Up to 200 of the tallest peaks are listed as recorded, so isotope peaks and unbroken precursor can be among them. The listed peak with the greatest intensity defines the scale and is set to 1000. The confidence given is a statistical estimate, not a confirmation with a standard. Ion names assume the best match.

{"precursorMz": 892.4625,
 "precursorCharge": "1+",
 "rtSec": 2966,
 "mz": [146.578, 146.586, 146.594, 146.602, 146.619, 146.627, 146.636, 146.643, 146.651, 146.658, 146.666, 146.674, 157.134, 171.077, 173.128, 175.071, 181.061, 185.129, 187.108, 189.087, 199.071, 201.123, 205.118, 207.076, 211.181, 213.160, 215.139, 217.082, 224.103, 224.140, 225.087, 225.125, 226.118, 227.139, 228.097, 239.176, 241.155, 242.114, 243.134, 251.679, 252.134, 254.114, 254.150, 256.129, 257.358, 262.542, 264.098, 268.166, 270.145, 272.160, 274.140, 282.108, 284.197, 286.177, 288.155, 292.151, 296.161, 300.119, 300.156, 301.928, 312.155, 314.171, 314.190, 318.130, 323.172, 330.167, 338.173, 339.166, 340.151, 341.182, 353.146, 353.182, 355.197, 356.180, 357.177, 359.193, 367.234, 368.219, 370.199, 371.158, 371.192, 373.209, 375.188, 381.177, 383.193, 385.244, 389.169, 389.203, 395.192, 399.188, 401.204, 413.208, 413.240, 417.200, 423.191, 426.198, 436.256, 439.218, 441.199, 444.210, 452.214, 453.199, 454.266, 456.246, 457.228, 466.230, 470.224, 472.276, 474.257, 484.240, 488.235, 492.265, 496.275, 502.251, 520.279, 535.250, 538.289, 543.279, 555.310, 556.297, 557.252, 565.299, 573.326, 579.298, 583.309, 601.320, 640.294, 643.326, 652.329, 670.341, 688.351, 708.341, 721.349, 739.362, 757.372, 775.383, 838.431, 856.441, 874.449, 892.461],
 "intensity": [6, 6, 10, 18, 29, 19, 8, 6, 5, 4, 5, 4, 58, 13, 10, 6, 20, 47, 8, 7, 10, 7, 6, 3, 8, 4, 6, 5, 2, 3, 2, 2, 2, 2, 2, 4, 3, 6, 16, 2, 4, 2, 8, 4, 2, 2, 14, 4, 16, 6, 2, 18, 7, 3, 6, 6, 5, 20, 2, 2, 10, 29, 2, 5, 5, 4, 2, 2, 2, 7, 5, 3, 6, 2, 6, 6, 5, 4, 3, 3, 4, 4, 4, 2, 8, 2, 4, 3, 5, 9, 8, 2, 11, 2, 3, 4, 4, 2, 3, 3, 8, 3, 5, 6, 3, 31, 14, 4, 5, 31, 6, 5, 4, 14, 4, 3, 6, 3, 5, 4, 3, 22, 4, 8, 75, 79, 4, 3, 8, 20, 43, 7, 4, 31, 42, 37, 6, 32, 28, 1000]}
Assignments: 892.461 prec | 601.320 b6 | 583.309 b6-H2O | 157.134 a2 | 185.129 b2 | 688.351 b7 | 757.372 b8-H2O | 775.383 b8 | 484.240 b5-H2O | 314.171 b3 | 874.449 prec-H2O | 670.341 b7-H2O | 300.119 EST-H2O internal | 243.134 LE internal | 270.145 STV-H2O internal | 502.251 b5 | 171.077 ST-H2O internal | 173.128 TV-CO internal | 312.155 LES-H2O internal | 199.071 ES-H2O internal | 383.193 b4-H2O | 401.204 b4 | 579.298 y6 | 187.108 y2-H2O | 189.087 ST internal | 708.341 y7 | 201.123 TV internal | 215.139 LE-CO internal | 292.151 y3 | 205.118 y2 | 288.155 STV internal | 175.071 SS internal | 217.082 ES internal | 492.265 y5 | 474.257 y5-H2O | 318.130 EST internal | 330.167 LES internal | 375.188 STVS internal | 373.209 y4-H2O | 573.326 a6 | 286.177 a3 | 274.140 y3-H2O | 417.200 ESTV internal | 225.125 LE-H2O internal
Matches: {"ALESTVSSV": "99%"}
Modified residues: none | Formula: C37H65N9O16 | From protein: Serine/threonine-protein phosphatase 6 regulatory subunit 1 (PPP6R1, Q9UPN7) | Position in protein: 306-314 | Protein's organism: Homo sapiens | Order taken from the database: A1-L2

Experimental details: organism=Homo sapiens. Recorded for this sample: run type: fraction series; strain: SK-N-MC expressing HLA-A*02:01; material: cells; health: Ewing sarcoma; treatment: untreated; extract: HLA class I peptides (bb7.2 immunoprecipitation); fraction: 3. The samples were not digested with a protease. Acquired on Orbitrap Fusion.